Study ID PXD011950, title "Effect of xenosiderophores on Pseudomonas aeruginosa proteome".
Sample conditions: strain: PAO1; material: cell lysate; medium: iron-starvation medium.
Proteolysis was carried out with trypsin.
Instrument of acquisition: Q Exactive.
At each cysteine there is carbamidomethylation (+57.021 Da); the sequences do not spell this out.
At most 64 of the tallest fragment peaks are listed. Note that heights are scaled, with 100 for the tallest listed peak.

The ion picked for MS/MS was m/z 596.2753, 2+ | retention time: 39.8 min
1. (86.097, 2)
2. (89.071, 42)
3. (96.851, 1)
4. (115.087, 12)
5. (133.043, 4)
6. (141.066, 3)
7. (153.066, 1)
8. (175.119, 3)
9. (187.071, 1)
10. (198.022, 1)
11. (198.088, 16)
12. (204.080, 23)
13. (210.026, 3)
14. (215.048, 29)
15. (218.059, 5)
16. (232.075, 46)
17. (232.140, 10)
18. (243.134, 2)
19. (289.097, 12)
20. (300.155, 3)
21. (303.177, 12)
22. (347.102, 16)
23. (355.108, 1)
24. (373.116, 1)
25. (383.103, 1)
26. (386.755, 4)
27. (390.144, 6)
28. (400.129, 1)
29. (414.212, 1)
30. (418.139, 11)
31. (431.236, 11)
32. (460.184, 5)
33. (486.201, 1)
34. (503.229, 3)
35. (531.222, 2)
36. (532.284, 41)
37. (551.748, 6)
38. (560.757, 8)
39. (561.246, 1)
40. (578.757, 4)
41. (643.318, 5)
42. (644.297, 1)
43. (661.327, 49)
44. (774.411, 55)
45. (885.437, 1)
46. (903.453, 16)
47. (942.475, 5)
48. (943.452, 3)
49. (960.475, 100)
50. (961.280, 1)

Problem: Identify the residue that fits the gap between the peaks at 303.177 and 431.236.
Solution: Gap: 128.059 | Match: glutamine (Q) | Residue mass: 128.059

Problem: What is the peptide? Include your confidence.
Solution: ACGELETQAGR
Confidence in the match: 0.99
Close rivals: -

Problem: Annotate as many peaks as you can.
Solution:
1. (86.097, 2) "immonium L/I"
2. (89.071, 42) "?"
3. (96.851, 1) "?"
4. (115.087, 12) "?"
5. (133.043, 4) "immonium C(cam)"
6. (141.066, 3) "?"
7. (153.066, 1) "?"
8. (175.119, 3) "y1"
9. (187.071, 1) "GE internal"
10. (198.022, 1) "?"
11. (198.088, 16) "?"
12. (204.080, 23) "a2"
13. (210.026, 3) "?"
14. (215.048, 29) "?"
15. (218.059, 5) "CG internal"
16. (232.075, 46) "b2"
17. (232.140, 10) "y2"
18. (243.134, 2) "EL internal"
19. (289.097, 12) "b3"
20. (300.155, 3) "GEL internal"
21. (303.177, 12) "y3"
22. (347.102, 16) "CGE internal"
23. (355.108, 1) "?"
24. (373.116, 1) "?"
25. (383.103, 1) "?"
26. (386.755, 4) "?"
27. (390.144, 6) "a4"
28. (400.129, 1) "b4-H2O"
29. (414.212, 1) "y4-NH3"
30. (418.139, 11) "b4"
31. (431.236, 11) "y4"
32. (460.184, 5) "CGEL internal"
33. (486.201, 1) "?"
34. (503.229, 3) "a5"
35. (531.222, 2) "b5"
36. (532.284, 41) "y5"
37. (551.748, 6) "y10-H2O^2+"
38. (560.757, 8) "y10^2+"
39. (561.246, 1) "?"
40. (578.757, 4) "?"
41. (643.318, 5) "y6-H2O"
42. (644.297, 1) "y6-NH3"
43. (661.327, 49) "y6"
44. (774.411, 55) "y7"
45. (885.437, 1) "y8-H2O"
46. (903.453, 16) "y8"
47. (942.475, 5) "?"
48. (943.452, 3) "y9-NH3"
49. (960.475, 100) "y9"
50. (961.280, 1) "?"

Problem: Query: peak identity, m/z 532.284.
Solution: m/z 532.284 is identified as y5, representing the last 5 residues (TQAGR), charge 1+.